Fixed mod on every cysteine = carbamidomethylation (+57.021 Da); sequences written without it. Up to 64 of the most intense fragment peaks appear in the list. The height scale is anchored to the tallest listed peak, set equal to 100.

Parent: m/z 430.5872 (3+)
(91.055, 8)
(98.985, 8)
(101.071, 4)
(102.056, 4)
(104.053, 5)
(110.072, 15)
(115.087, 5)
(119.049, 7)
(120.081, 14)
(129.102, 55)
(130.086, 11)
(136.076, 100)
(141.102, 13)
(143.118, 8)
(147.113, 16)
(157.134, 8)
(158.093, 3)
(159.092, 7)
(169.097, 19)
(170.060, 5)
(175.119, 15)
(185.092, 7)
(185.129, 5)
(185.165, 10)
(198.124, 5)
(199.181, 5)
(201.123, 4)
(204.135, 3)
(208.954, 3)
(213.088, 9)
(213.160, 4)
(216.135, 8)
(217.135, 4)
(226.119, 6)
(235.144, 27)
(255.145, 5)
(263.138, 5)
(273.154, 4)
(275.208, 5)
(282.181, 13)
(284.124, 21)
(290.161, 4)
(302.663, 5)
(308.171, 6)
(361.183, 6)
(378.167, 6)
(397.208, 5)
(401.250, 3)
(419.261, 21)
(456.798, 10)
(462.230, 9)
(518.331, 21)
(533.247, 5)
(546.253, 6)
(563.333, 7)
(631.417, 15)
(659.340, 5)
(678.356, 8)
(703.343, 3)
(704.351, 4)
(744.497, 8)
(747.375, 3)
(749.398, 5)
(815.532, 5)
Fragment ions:
147.113: y1
275.208: y2
419.261: y4
518.331: y5
631.417: y6
744.497: y7
815.532: y8
456.798: y9(2+)
263.138: b2
378.167: b3
546.253: b5
659.340: b6
129.102: y1-H2O
130.086: y1-NH3
401.250: y4-H2O
235.144: a2
141.102: internal PA-CO
157.134: internal AL-CO
169.097: internal PA
185.092: internal DP-CO
185.129: internal AL
185.165: internal LV-CO
198.124: internal SK-H2O
213.088: internal DP
213.160: internal LV
216.135: internal SK
255.145: internal GSK-H2O
273.154: internal GSK
282.181: internal PAL
284.124: internal DPA
397.208: internal DPAL
136.076: imm Y
Candidate peptides: {"YVDPALLVGSKK": "confident"}
PTMs: none
Calculated monoisotopic mass: 1288.7391 Da
Precursor error: +0.5 ppm
Intensity explained: 70%
Bond coverage: 9 of 11
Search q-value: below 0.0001
From protein: UTP--glucose-1-phosphate uridylyltransferase (EmuJ_000843500, A0A068Y7S5)
Residues: 193-204
Species: Echinococcus multilocularis
Precursor neutral mass: 1288.740 Da
Residues whose order the peaks leave open: Y1-V2, G9-S10

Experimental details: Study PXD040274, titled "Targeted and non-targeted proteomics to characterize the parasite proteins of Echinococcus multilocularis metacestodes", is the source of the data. In terms of species, the sample is from Echinococcus multilocularis. The enzyme used for digestion was trypsin. Fragment ions were generated by HCD.